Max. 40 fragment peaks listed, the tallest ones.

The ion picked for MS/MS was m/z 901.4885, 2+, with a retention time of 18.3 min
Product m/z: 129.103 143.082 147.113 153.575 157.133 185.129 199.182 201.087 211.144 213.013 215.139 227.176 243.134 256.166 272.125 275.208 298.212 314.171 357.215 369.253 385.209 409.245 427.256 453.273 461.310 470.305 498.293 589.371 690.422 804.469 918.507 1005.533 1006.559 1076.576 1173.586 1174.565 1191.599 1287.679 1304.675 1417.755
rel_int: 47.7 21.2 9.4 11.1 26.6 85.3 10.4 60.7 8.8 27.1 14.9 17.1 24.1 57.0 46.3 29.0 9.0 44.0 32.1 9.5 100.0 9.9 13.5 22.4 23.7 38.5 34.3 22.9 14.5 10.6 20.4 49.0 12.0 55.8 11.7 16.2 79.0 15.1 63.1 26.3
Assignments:
147.113 y1 +K
275.208 y2 +K
461.310 y4 +SV
589.371 y6 +GA
690.422 y7 +T
918.507 y9 +NN
1005.533 y10 +S
1076.576 y11 +A
1191.599 y12 +D
1304.675 y13 +L
1417.755 y14 +L
185.129 b2 +LA
256.166 b3 +A
385.209 b4 +E
498.293 b5 +L
129.103 y1-H2O
1173.586 y12-H2O
1174.565 y12-NH3
157.133 a2
357.215 a4
143.082 int. AA
199.182 int. LL-CO
201.087 int. AE
215.139 int. EL-CO
227.176 int. LL
243.134 int. EL
272.125 int. AAE
314.171 int. AEL
427.256 int. AELL
Plausible peptides:
- LAAELLDASNNTGASVKK	0.99
Modifications: none
Monoisotopic mass: 1800.9581 Da
Share of listed intensity explained: 86%
Protein match: Small ribosomal subunit protein uS7 (rpsG, A0A0K2G9L3)
Position in protein: 120-137
Taxon: Nitrospira moscoviensis

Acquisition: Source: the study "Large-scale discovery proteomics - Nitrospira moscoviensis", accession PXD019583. Sample organism: Nitrospira moscoviensis. Experimental condition: strain: M-1; genome: NZ_CP011801.1; material: cells; medium: NOB mineral salts medium with nitrite; setting: membrane bioreactor, steady state; extract: membrane protein fraction (DDM solubilised). enzyme=trypsin. Tandem mass spectra were obtained on Q Exactive.